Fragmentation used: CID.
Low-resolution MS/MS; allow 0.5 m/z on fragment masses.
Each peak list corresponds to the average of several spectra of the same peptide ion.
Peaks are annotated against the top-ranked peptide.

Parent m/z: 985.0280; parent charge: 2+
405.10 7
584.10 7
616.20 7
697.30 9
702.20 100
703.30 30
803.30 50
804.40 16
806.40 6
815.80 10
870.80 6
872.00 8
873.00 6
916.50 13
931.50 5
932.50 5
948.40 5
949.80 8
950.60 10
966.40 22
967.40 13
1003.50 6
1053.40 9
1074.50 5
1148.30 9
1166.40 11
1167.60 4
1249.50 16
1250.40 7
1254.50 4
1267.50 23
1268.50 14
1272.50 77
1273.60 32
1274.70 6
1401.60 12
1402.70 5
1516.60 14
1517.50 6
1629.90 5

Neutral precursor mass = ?
1968.041 Da, which is the difference m/z − 1.00728 multiplied by 2.

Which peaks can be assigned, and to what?
y3: 405.10
b6: 697.30
y6: 702.20
y6 isotope: 703.30
y7: 803.30
y7 isotope: 804.40
y15-H2O++: 806.40
y15++: 815.80
y16++: 872.00
y8: 916.50
b9-H2O: 948.40
b9: 966.40
b9 isotope: 967.40
y9: 1003.50
b10: 1053.40
y10: 1074.50
b11: 1166.40
b11 isotope: 1167.60
b12-H2O: 1249.50
b12-H2O isotope: 1250.40
y12-H2O: 1254.50
b12: 1267.50
b12 isotope: 1268.50
y12: 1272.50
y12 isotope: 1273.60
y13: 1401.60
y13 isotope: 1402.70
y14: 1516.60
y14 isotope: 1517.50

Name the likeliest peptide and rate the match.
ILILDEPTASLTPAETER [very high, 99%]

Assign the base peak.
Ion y6 is the peak at m/z 702.20: the last 6 residues (PAETER), charge 1+.

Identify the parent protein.
Autoinducer 2 import ATP-binding protein LsrA (lsrA, P77257), residues 161 to 178.